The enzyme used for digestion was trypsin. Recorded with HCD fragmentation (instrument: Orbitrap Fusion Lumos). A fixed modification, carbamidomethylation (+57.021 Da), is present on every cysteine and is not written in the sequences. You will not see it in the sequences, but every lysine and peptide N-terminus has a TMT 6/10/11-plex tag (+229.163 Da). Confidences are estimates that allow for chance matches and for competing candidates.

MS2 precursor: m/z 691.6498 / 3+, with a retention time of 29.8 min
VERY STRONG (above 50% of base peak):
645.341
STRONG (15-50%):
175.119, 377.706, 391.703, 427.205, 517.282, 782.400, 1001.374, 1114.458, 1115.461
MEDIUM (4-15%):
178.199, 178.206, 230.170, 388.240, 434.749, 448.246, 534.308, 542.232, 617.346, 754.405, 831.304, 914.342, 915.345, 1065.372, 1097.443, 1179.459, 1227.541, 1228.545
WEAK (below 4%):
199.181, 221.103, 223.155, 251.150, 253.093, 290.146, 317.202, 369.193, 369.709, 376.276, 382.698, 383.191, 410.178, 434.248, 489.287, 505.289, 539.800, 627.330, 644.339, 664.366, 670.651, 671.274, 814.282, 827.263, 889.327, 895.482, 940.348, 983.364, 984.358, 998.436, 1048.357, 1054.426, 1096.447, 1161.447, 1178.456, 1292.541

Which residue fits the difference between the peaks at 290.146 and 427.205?
The gap equals 137.059 and corresponds to histidine (H), which has a residue mass of 137.059.

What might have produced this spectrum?
- SAEQHLISM[Oxidation]CEDHDR 99%

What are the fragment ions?
645.341 b4 | 391.703 b5^2+ | 1001.374 y8-CH4SO | 517.282 b3 | 1115.461 y9-CH4SO M+1 | 427.205 y3 | 1114.458 y9-CH4SO | 782.400 b5 | 175.119 y1 | 617.346 a4 | 448.246 b6^2+ | 1228.545 y10-CH4SO M+1 | 1227.541 y10-CH4SO | 754.405 a5 | 1065.372 y8 | 831.304 y6 | 388.240 b2 | 915.345 y7-CH4SO M+1 | 914.342 y7-CH4SO | 1179.459 y9 M+1 | 542.232 y4 | 230.170 whole tag | 1178.456 y9 | 895.482 b6 | 489.287 a3 | 383.191 b5-NH3^2+ | 253.093 internal-DH | 671.274 y5 | 410.178 y3-NH3 | 251.150 internal-HL | 317.202 b1 | 223.155 internal-HL-CO | 290.146 y2 | 814.282 y6-NH3 | 627.330 b4-H2O | 382.698 b5-H2O^2+

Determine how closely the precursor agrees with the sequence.
theoretical_mz=691.6491; error=+1.0 ppm.

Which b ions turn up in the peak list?
b1, b2, b3, b4, b5 and b6.